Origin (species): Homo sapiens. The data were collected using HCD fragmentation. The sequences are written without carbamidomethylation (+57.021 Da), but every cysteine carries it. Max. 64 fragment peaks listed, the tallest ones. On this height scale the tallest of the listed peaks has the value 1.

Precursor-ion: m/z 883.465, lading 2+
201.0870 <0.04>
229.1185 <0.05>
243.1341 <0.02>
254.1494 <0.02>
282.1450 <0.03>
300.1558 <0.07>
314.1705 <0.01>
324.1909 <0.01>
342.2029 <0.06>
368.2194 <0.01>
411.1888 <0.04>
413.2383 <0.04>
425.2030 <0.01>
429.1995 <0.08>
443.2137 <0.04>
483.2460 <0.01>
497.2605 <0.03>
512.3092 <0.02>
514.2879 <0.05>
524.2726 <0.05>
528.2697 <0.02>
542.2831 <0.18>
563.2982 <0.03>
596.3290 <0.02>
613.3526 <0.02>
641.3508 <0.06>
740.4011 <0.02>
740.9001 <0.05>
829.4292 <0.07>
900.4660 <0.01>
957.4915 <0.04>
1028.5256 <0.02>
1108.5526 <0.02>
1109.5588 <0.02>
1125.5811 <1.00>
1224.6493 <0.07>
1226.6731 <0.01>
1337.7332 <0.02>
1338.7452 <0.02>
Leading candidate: EAVELVPAGAPTQAAWR, high
Modified residues: none
Formula: C79H124N22O24
Monoisotopic mass: 1764.9159 Da
Explained intensity: 88%
From protein: Phosphatidylinositol-3,5-bisphosphate 3-phosphatase MTMR14 (MTMR14, Q8NCE2)
Residues: 463-479
Protein's organism: Homo sapiens
Precursor neutral mass: 1764.915 Da
Residues the ladder does not order: E1-A2, P11-R17
What each peak is: 201.0870 is b2 | 229.1185 is int. VE | 243.1341 is int. EL | 282.1450 is b3-H2O | 300.1558 is b3 | 324.1909 is int. VEL-H2O | 342.2029 is int. VEL | 411.1888 is b4-H2O | 413.2383 is int. AVEL | 429.1995 is b4 | 514.2879 is a5 | 524.2726 is b5-H2O | 542.2831 is b5 | 563.2982 is y11++ | 613.3526 is a6 | 641.3508 is b6 | 829.4292 is y7 | 900.4660 is y8 | 957.4915 is y9 | 1028.5256 is y10 | 1108.5526 is y11-NH3 | 1109.5588 is y11-NH3 isotope | 1125.5811 is y11 | 1224.6493 is y12 | 1337.7332 is y13 | 1338.7452 is y13 isotope